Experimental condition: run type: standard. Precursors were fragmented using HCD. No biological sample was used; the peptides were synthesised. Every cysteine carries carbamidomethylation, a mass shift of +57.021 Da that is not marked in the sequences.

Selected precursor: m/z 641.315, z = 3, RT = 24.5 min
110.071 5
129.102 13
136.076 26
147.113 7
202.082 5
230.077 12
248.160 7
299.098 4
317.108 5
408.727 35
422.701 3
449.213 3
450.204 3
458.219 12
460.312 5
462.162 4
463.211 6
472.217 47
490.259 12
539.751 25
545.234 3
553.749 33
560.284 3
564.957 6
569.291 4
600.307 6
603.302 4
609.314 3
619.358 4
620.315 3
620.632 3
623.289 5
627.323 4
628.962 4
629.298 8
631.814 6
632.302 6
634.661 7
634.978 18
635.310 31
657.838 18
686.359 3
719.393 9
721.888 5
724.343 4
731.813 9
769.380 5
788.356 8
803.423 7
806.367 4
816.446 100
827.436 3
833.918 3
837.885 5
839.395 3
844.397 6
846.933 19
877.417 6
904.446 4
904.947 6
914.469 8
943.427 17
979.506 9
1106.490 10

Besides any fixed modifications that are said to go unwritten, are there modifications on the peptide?
No, there is none to report.

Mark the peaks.
147.11 y1; 248.16 y2; 460.31 y4; 719.39 y7; 816.45 y8; 408.73 y8^2; 979.51 y9; 490.26 y9^2; 609.31 y11^2; 657.84 y12^2; 721.89 y13^2; 803.42 y14^2; 846.93 y15^2; 564.96 y15^3; 904.45 y16^2; 603.30 y16^3; 230.08 b2; 317.11 b3; 806.37 b7; 943.43 b8; 472.22 b8^2; 1106.49 b9; 553.75 b9^2; 731.81 b13^2; 788.36 b14^2; 837.89 b15^2; 129.10 y1-18; 600.31 y11-18^2; 299.10 b3-18; 462.16 b4-18; 463.21 b8-18^2; 545.23 b9-17^2; 202.08 a2; 635.31 prec-18^3; 569.29 internal PGSDIV; 110.07 imm H; 136.08 imm Y; 904.95 y16^2 13C

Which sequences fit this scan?
NDSYKPTHYPGSDIVTK [0.99]